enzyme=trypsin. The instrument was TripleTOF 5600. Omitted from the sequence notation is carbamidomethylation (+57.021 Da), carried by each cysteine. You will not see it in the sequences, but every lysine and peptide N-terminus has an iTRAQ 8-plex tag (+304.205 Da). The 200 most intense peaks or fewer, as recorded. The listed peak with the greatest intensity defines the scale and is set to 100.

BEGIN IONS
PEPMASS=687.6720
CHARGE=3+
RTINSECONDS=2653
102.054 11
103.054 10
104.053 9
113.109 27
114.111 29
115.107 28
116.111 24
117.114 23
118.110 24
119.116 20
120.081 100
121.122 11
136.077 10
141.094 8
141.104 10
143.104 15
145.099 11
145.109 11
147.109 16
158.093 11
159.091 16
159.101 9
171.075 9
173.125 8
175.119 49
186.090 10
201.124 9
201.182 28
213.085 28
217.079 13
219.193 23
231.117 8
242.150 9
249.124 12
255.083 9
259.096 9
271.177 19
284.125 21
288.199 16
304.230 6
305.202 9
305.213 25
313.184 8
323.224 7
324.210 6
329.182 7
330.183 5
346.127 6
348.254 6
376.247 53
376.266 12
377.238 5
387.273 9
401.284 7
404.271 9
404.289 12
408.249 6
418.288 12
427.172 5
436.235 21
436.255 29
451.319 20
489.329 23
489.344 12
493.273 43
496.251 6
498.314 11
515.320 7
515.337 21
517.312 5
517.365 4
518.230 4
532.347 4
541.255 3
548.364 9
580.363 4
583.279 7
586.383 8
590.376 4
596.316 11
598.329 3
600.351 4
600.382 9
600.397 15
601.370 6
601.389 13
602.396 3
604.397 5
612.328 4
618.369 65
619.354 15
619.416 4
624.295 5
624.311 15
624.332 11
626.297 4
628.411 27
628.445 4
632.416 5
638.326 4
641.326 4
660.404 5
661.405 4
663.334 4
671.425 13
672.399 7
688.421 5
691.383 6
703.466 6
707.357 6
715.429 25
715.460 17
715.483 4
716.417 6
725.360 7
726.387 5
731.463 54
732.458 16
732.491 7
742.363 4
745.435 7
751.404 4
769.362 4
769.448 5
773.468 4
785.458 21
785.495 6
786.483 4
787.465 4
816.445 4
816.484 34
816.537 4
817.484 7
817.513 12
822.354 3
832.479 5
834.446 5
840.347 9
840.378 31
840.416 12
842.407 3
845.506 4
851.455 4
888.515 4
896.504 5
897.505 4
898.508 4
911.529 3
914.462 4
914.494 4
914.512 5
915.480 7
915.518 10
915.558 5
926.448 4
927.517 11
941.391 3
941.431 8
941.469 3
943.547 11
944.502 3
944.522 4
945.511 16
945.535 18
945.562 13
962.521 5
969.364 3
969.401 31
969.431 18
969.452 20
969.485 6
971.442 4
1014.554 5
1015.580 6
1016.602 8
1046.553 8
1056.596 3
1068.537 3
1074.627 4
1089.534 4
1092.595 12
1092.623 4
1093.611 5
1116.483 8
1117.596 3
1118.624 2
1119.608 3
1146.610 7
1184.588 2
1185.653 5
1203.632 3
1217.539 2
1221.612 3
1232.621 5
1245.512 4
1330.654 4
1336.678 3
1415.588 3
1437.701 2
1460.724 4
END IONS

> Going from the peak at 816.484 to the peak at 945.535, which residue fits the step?
A gap of 129.051 fits glutamate (E), residue mass 129.043.

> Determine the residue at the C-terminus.
R, that is, arginine.

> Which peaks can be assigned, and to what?
mz,ion
175.119,y1 +R
288.199,y2 +L
387.273,y3 +V
515.337,y4 +Q
628.411,y5 +L
715.460,y6 +S
816.484,y7 +T
945.535,y8 +E
1092.595,y9 +F
1336.678,y11 +DE
1437.701,y12 +T
436.255,b1 +M
493.273,b2 +G
624.311,b3 +M
725.360,b4 +T
840.378,b5 +D
969.431,b6 +E
1116.483,b7 +F
158.093,y1-NH3
271.177,y2-NH3
927.517,y8-H2O
1203.632,y10-H2O
707.357,b4-H2O
1415.588,b10-H2O
408.249,a1
596.316,a3
941.431,a6
329.182,int(SLQ)
102.054,E immonium
104.053,M immonium
305.213,whole tag
113.109,reporter
114.111,reporter
115.107,reporter
116.111,reporter
117.114,reporter
118.110,reporter
119.116,reporter
121.122,reporter
817.484,y7 M+1

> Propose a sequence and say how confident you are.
{"MGMTDEFETSLQVLR": "confident, 99%"}
Another precursor seems to contribute: AIELPDAMENAGAALIR (3+), giving y3 401.284, b2 489.329, y6 600.382, b4 731.463, y8 785.458